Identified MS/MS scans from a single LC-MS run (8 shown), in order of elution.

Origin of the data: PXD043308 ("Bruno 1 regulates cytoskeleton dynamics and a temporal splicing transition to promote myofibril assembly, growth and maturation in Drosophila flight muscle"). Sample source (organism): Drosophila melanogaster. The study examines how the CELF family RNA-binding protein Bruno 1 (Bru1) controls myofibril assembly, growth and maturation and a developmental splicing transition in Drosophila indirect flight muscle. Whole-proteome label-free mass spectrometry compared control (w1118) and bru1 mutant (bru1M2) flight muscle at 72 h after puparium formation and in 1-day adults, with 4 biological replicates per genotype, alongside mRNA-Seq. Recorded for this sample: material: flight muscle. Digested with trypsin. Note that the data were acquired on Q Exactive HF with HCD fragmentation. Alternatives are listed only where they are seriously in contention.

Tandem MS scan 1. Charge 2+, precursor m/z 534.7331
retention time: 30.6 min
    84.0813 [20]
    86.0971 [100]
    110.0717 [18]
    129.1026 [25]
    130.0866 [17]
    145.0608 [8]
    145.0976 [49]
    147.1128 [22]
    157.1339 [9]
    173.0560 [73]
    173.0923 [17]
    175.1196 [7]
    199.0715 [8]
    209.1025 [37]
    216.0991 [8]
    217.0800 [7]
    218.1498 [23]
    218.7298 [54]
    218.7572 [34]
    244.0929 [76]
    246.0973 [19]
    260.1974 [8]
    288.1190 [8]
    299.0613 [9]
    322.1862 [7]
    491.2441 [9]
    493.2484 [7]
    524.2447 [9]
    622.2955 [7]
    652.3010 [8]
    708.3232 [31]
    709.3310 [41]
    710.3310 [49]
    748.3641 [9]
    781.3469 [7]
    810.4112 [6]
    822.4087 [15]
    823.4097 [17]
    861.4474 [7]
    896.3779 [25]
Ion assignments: y_1 +R = 175.12, y_4 +FSD = 524.24, y_5 +Q = 652.30, y_6 +E = 781.35, y_7 +D = 896.38, b_2 +TA = 173.09, b_3 +D = 288.12, a_2 = 145.10
Likeliest peptide: TADEQFSDR, fairly high
Calculated monoisotopic mass: 1067.4520 Da
Source protein: [F-actin]-monooxygenase Mical (Mical, Q86BA1)
Precursor neutral mass: 1067.452 Da

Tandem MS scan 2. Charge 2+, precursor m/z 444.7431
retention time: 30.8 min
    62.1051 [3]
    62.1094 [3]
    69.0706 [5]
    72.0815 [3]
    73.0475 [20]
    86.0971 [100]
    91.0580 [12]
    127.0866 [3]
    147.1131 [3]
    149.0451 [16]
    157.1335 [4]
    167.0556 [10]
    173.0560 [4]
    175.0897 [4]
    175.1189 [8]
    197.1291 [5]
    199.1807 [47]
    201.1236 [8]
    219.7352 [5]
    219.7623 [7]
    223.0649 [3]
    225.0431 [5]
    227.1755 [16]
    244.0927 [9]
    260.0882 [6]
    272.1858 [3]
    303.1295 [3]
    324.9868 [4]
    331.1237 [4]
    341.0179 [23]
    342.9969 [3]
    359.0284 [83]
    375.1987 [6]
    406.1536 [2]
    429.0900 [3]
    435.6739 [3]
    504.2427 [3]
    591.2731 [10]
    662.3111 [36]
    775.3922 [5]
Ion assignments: y_1 +R = 175.12, y_3 +AE = 375.20, y_4 +E = 504.24, y_5 +S = 591.27, y_6 +A = 662.31, y_7 +L = 775.39, b_2 +IL = 227.18, a_2 = 199.18, imm(L/I) = 86.10
Likeliest peptide: ILASEAER, high
Calculated monoisotopic mass: 887.4712 Da
Source protein: SD03319p (Stoml2, Q8T3K9)
Precursor neutral mass: 887.472 Da

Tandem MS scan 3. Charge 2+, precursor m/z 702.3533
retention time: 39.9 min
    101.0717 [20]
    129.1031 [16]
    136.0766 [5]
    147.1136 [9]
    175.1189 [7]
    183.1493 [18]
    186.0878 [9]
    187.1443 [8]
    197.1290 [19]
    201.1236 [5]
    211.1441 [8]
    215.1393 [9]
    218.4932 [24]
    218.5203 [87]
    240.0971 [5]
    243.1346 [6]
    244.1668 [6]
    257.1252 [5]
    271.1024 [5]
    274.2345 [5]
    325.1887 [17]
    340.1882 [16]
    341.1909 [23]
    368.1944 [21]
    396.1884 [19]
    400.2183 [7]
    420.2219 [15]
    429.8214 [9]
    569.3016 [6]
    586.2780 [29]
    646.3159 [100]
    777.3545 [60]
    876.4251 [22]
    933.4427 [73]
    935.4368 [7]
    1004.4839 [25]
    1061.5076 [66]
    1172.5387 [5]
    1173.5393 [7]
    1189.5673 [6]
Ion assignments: y_1 +R = 175.12, y_4 +GTS = 420.22, y_6 +PE = 646.32, y_7 +M = 777.35, y_8 +V = 876.43, y_9 +G = 933.44, y_10 +A = 1004.48, y_11 +G = 1061.51, y_12 +Q = 1189.57, b_2 +LT = 215.14, b_4 +QG = 400.22, y_12-NH3 = 1172.54, y_12-H2O++ = 586.28, b_2-H2O = 197.13, b_3-H2O = 325.19, a_2 = 187.14, int QG = 186.09, int QGA = 257.13, imm(Q) = 101.07, y_12-NH3 iso1 = 1173.54
Likeliest peptide: LTQGAGVMPEGTSR, high
Calculated monoisotopic mass: 1402.6875 Da
Source protein: Alcohol dehydrogenase class-3 (Fdh, P46415)
Precursor neutral mass: 1402.692 Da

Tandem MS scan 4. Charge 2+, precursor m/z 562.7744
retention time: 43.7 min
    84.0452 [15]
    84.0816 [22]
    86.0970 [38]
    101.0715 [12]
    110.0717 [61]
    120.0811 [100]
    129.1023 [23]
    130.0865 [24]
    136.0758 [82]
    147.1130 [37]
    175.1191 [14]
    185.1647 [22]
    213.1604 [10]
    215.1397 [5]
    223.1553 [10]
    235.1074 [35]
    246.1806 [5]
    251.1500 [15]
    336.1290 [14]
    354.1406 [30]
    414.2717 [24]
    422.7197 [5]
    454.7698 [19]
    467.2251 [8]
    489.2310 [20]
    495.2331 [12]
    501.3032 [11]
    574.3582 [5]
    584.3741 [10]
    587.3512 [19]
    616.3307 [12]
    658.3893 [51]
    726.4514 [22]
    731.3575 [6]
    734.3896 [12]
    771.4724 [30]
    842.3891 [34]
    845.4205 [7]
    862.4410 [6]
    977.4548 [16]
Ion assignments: y_1 +K = 147.11, y_2 +V = 246.18, y_5 +SQI = 574.36, y_6 +C(cam) = 734.39, y_7 +Q = 862.44, y_1-H2O = 129.10, y_1-NH3 = 130.09, y_7-NH3 = 845.42, y_7-H2O++ = 422.72, a_2 = 235.11, imm(Q-NH3) = 84.05, imm(K-NH3) = 84.08, imm(L/I) = 86.10, imm(Q) = 101.07, imm(F) = 120.08
Likeliest peptide: DFQC(cam)SQIVK, high
Calculated monoisotopic mass: 1123.5332 Da
Source protein: Tripeptidyl-peptidase 2 (TppII, Q9V6K1)
Precursor neutral mass: 1123.534 Da
Apparently also in the isolation window: SEHLAGLIER, charge 2, m/z 562.81; its peaks: y_1 = 175.12, b_3 = 354.14, b_4 = 467.23, y_5 = 587.35, y_6 = 658.39, y_7 = 771.47

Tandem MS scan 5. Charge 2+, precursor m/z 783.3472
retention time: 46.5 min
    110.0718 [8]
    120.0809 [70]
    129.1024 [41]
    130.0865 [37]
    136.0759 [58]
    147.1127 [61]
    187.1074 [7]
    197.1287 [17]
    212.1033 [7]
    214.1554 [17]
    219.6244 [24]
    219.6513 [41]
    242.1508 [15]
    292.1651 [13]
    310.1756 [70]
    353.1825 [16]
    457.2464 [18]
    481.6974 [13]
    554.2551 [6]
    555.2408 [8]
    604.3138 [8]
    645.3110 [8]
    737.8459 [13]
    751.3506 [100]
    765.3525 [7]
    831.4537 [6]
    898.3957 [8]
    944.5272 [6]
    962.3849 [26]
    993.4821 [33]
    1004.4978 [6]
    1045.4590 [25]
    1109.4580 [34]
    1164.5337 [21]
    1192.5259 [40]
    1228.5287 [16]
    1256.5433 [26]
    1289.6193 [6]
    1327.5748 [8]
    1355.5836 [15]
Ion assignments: y_1 +K = 147.11, y_2 +Y = 310.18, y_3 +F = 457.25, y_4 +F = 604.31, y_10 = 1289.62, y_10++ = 645.31, b_8 = 962.38, b_8++ = 481.70, b_9 +F = 1109.46, b_9++ = 555.24, b_10 +F = 1256.54, y_1-H2O = 129.10, y_1-NH3 = 130.09, y_2-H2O = 292.17, b_8-CH4SO = 898.40, b_9-CH4SO = 1045.46, b_10-CH4SO = 1192.53, b_11-CH4SO = 1355.58, a_10 = 1228.53, p-CH4SO++ = 751.35, imm(F) = 120.08, imm(Y) = 136.08
Likeliest peptide: M(ox)EAAREEEFFYK, fairly high
Calculated monoisotopic mass: 1564.6868 Da
Precursor neutral mass: 1564.680 Da

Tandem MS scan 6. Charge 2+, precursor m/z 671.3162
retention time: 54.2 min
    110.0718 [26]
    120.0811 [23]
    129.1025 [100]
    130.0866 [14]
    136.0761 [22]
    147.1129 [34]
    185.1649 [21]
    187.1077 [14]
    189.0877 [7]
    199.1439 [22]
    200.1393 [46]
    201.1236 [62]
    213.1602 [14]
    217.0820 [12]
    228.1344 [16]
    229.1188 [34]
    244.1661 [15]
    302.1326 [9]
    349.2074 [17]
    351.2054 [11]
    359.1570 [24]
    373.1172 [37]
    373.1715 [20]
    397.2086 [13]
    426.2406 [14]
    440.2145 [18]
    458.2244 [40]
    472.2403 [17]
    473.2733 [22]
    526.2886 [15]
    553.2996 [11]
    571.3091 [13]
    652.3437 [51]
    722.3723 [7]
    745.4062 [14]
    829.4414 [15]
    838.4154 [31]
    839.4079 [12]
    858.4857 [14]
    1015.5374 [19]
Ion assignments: y_1 +K = 147.11, y_3 +GF = 351.21, y_6 +PGF = 652.34, y_8 +GE = 838.42, y_1-H2O = 129.10, y_1-NH3 = 130.09, b_3-H2O = 373.12, b_4-CH4SO = 440.21, int LGEP = 397.21, imm(F) = 120.08
Likeliest peptide: ENM(ox)LGEPGFGFK, fairly high
Calculated monoisotopic mass: 1340.6071 Da
Source protein: Short-chain specific acyl-CoA dehydrogenase, mitochondrial (Arc42, Q9VDT1)
Precursor neutral mass: 1340.618 Da

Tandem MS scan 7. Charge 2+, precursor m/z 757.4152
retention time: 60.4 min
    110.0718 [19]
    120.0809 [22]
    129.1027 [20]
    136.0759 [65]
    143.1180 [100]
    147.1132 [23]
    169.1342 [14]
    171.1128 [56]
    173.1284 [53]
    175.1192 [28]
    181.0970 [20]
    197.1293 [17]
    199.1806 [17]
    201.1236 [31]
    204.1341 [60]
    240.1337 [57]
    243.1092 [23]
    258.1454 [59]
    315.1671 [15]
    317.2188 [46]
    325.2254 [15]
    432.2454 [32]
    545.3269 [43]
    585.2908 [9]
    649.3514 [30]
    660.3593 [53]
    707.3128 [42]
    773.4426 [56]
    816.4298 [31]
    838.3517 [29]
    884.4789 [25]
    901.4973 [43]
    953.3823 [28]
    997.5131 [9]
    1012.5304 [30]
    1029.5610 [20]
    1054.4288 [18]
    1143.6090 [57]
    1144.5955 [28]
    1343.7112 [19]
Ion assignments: y_1 +K = 147.11, y_2 +G = 204.13, y_3 +L = 317.22, y_4 +D = 432.25, y_5 +L = 545.33, y_6 +D = 660.36, y_7 +L = 773.44, y_8 +Q = 901.50, y_9 +Q = 1029.56, y_10 +N = 1143.61, y_12 +SL = 1343.71, b_2 +AV = 171.11, b_3 +S = 258.15, y_1-H2O = 129.10, y_8-NH3 = 884.48, y_9-NH3 = 1012.53, b_3-H2O = 240.13, a_2 = 143.12, int SL-CO = 173.13, int SL = 201.12, int NQ = 243.11, int SLN = 315.17
Likeliest peptide: AVSLNQQLDLDLGK, high
Calculated monoisotopic mass: 1512.8148 Da
Source protein: Imaginal disk growth factor 6 (Idgf6, Q23997)
Precursor neutral mass: 1512.816 Da

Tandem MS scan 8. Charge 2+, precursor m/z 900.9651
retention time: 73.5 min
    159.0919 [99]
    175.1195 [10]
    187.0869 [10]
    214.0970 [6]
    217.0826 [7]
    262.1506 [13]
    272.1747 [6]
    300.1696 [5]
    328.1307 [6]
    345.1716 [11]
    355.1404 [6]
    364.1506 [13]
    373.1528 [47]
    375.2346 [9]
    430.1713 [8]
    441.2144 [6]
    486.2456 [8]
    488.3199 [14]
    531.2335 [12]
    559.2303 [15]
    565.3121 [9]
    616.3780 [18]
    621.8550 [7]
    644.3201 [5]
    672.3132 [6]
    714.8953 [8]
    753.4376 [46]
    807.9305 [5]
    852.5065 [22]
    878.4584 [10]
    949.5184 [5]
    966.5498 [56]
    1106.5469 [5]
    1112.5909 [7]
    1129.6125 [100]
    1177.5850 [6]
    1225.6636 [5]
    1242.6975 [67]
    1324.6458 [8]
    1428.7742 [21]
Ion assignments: y_1 +R = 175.12, y_2 +S = 262.15, y_3 +L = 375.23, y_4 +L = 488.32, y_5 +Q = 616.38, y_6 +H = 753.44, y_7 +V = 852.51, y_8 +N = 966.55, y_9 +Y = 1129.61, y_9++ = 565.31, y_10 +L = 1242.70, y_10++ = 621.86, y_11 +W = 1428.77, y_11++ = 714.90, y_12++ +W = 807.93, b_3 +GEW = 373.15, b_4 +W = 559.23, b_5 +L = 672.31, y_8-NH3 = 949.52, y_9-NH3 = 1112.59, y_10-NH3 = 1225.66, b_3-H2O = 355.14, a_4 = 531.23, a_5 = 644.32, int WL-CO = 272.17, int WL = 300.17, imm(W) = 159.09
Likeliest peptide: GEWWLYNVHQLLSR, high
Calculated monoisotopic mass: 1799.9107 Da
Precursor neutral mass: 1799.916 Da
Apparently also in the isolation window: TDFIFANNPFSLTGEK, charge 2, m/z 900.95; its peaks: b_2 = 217.08, b_3 = 364.15, y_8 = 878.46, y_10 = 1106.55, y_11 = 1177.59